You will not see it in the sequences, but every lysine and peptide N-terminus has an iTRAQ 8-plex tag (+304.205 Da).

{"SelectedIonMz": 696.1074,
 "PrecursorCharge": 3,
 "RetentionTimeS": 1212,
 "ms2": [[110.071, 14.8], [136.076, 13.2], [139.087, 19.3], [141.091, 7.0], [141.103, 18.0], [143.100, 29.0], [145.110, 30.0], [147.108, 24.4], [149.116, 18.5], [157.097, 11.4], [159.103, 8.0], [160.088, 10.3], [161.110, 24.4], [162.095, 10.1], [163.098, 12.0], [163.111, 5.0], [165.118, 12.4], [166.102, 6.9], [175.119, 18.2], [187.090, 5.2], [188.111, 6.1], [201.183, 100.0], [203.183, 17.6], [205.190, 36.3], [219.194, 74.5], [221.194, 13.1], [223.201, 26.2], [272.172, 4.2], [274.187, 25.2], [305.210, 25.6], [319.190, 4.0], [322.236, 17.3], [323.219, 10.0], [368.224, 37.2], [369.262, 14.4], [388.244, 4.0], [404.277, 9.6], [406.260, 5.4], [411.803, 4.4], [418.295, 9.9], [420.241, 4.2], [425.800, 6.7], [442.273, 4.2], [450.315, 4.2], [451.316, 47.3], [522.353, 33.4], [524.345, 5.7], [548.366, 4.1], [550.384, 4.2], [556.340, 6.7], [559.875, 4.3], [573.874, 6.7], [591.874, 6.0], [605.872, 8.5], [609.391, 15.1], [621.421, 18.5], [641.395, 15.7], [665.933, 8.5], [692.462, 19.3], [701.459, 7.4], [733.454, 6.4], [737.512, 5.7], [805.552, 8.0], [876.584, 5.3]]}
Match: KIM[Oxidation]GGVALAVAK 0.99
Molecular formula: C73[13C]21H168N23[15N]3O23S
Mass error: -5.2 ppm
Backbone bonds with an ion: 9 of 11
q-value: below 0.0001
Species: Acanthochromis polyacanthus
Observed mass: 2085.300 Da
Order taken from the database: M3-G5
What each peak is:
m/z 451.316: y1
m/z 522.353: y2
m/z 305.210: cleaved tag
m/z 692.462: y4
m/z 621.421: y3
m/z 641.395: b7²⁺
m/z 369.262: b1²⁺
m/z 605.872: b6²⁺
m/z 805.552: y5
m/z 425.800: b2²⁺
m/z 556.340: b5²⁺
m/z 733.454: b9²⁺
m/z 737.512: b1
m/z 876.584: y6

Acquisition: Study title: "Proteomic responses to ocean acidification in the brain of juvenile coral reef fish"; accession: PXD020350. The sample was obtained from Acanthochromis polyacanthus. Recorded for this sample: material: whole brain; time: juvenile, 5 weeks old; extract: protein, tryptic peptides, SCX fractionated; mixed channels: control and elevated CO2 (short-term, long-term, inter-generational) for sensitive and tolerant parental phenotypes. Proteins were digested with trypsin. The instrument was Q Exactive HF.